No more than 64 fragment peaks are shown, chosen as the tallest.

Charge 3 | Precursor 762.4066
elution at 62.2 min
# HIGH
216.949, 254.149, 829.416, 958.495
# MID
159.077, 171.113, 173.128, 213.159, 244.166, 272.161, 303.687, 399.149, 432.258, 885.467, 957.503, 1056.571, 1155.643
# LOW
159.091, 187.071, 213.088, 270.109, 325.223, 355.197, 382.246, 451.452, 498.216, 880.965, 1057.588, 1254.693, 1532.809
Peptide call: GLTVGPDIDYVVVKPANDERK
Probability: 0.99
Could also be: none in contention
Elemental formula: C101H165N27O33
Mass error: -3.6 ppm
Share of listed intensity explained: 59%
Bond coverage: 10 of 20
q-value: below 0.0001
Precursor neutral mass: 2284.198 Da
Stretches of unproven order: G1-L2, V4-P6, D7-I8, D9-Y10, P15-D18, E19-K21
Interpreted peaks: 432.26 = y3 | 829.42 = y7 | 957.50 = y8 | 1056.57 = y9 | 1155.64 = y10 | 1254.69 = y11 | 1532.81 = y13 | 880.97 = y15²⁺ | 171.11 = b2 | 272.16 = b3 | 254.15 = b3-H2O | 244.17 = a3 | 213.09 = PD internal | 270.11 = GPD internal | 325.22 = VKP internal | 355.20 = TVGP internal

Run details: Sample source (organism): Streptococcus mutans serotype C. Recorded for this sample: material: cytoplasmic membrane; medium: Terleckyj defined medium; genotype: wild type. The digest was prepared with trypsin. Instrument | Q Exactive HF.